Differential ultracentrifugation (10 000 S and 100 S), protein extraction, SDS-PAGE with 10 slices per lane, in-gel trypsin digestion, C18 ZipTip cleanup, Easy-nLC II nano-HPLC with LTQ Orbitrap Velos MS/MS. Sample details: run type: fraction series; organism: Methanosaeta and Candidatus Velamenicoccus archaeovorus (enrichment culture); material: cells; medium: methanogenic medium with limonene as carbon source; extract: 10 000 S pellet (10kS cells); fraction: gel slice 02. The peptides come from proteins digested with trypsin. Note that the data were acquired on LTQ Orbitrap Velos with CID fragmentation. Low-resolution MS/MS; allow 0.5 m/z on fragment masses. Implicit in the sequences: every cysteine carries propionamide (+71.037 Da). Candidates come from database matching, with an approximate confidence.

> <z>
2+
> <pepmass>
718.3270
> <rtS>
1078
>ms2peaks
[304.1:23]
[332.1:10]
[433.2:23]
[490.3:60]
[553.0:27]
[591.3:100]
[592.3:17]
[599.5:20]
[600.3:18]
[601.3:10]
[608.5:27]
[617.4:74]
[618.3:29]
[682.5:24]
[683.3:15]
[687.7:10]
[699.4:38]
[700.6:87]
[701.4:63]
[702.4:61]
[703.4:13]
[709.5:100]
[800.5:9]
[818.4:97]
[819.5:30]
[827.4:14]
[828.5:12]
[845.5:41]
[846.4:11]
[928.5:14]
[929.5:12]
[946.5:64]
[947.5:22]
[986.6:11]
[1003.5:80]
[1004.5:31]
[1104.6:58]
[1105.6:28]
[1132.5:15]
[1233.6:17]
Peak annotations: {"y5": 591.3, "prec-H2O^2": 709.5, "y7": 818.4, "y9": 1003.5, "y11^2": 617.4, "y8": 946.5, "y4 or b5": 490.3, "y10": 1104.6, "b8": 845.5, "b7-H2O": 699.4, "y9 13C": 1004.5, "y7 13C": 819.5, "b6": 618.3, "y10 13C": 1105.6, "y11-H2O^2": 608.5, "y10^2": 553.0, "b4 or y3": 433.2, "a3 or y2": 304.1, "y8 13C": 947.5, "y5 13C": 592.3, "y11": 1233.6, "b11": 1132.5, "b8-H2O": 827.4, "b9-H2O or y8-H2O": 928.5, "b8 13C": 846.4, "y9-NH3 or b10-NH3": 986.6, "b3": 332.1, "y7-H2O": 800.5}
Putative peptide: AMETGQVQTGEER - near certain, 99%
Modified residues: none | Formula: C56H94N18O24S | Mass error: -1.0 ppm | Intensity explained: 76% | Backbone bonds with an ion: 7 of 12 | Measured neutral mass: 1434.639 Da | Order not fixed by the main ion series: A1-M2, V7-Q8, T9-E11, E12-R13